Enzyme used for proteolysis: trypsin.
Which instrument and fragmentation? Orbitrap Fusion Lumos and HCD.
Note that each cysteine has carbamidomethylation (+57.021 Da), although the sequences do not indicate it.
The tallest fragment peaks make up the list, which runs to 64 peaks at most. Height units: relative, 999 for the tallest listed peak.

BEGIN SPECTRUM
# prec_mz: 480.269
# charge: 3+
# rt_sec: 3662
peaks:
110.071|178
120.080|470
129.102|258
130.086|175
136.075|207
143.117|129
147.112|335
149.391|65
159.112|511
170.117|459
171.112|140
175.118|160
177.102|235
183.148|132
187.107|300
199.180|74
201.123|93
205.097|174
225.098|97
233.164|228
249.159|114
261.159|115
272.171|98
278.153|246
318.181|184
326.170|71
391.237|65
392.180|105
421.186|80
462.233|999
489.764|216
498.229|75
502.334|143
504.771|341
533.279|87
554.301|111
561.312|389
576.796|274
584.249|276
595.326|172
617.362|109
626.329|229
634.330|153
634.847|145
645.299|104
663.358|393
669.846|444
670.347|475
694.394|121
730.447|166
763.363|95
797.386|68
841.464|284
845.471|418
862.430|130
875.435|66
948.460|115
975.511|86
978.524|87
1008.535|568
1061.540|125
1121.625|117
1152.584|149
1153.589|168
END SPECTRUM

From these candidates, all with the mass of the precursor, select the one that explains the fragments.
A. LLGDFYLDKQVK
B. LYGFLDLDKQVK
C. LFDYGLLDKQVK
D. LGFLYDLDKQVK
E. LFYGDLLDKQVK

D; LGFLYDLDKQVK. The b and y ion matches total 6 for A, 7 for B, 7 for C, 14 for D and 7 for E.

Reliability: secure, 99%
Marked peaks: 120.080 -> imm. F; 129.102 -> y1-H2O; 130.086 -> y1-NH3; 136.075 -> imm. Y; 143.117 -> a2; 147.112 -> y1; 171.112 -> b2; 318.181 -> b3; 392.180 -> internal LYD; 502.334 -> y4; 504.771 -> y8²⁺; 533.279 -> b9²⁺; 561.312 -> y9²⁺; 617.362 -> y5; 626.329 -> y10-NH3²⁺; 634.847 -> y10²⁺; 663.358 -> y11²⁺; 730.447 -> y6; 845.471 -> y7; 1008.535 -> y8; 1121.625 -> y9